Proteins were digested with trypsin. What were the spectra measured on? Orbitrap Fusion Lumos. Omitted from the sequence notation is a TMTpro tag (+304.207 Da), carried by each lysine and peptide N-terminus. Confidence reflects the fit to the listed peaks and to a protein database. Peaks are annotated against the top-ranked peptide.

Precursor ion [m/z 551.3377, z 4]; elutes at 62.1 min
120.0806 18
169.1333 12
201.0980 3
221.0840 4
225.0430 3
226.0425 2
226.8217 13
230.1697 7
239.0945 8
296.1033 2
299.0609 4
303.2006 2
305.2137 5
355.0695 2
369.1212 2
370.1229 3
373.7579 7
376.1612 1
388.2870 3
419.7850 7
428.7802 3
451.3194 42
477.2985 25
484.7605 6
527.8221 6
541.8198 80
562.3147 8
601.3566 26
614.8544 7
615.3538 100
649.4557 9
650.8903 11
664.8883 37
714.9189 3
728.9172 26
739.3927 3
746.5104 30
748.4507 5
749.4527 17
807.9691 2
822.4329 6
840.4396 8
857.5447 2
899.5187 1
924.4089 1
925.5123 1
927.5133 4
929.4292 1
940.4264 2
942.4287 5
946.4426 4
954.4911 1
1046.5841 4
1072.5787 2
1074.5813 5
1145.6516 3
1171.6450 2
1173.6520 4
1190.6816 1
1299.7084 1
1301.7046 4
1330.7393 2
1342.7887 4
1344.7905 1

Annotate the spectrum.
120.0806 = imm. F | 305.2137 = cleaved tag | 373.7579 = y4^2 | 419.7850 = b2^2 | 451.3194 = y1 | 477.2985 = b3^2 | 541.8198 = b4^2 | 615.3538 = b5^2 | 649.4557 = y3 | 664.8883 = b6^2 | 728.9172 = b7^2 | 746.5104 = y4 | 857.5447 = y5-NH3

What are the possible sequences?
TKDQ[+0.9840]FVQPVVK, probability 99%

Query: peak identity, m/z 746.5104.
Identity of m/z 746.5104: y4 - the last 4 residues (PVVK), charge 1+.